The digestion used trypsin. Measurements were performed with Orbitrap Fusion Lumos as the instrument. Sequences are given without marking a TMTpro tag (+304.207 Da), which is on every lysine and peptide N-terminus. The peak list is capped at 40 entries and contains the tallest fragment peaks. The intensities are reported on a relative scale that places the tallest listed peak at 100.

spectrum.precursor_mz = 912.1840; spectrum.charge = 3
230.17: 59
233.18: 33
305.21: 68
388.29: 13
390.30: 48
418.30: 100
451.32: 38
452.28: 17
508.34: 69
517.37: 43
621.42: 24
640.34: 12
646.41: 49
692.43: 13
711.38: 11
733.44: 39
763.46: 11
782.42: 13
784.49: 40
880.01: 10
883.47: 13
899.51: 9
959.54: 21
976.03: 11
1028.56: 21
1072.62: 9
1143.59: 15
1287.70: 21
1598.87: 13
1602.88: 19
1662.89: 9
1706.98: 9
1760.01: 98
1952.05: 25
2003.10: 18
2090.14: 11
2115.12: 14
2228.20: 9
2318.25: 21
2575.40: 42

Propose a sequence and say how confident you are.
{"IVESPELSKDEDYLGK": 0.99}

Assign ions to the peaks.
305.21 is cleaved tag, 390.30 is a1, 418.30 is b1, 451.32 is y1, 508.34 is y2, 517.37 is b2, 621.42 is y3, 646.41 is b3, 733.44 is b4, 784.49 is y4, 899.51 is y5, 959.54 is b6, 976.03 is b12^2, 1028.56 is y6, 1072.62 is b7, 1143.59 is y7, 1706.98 is b10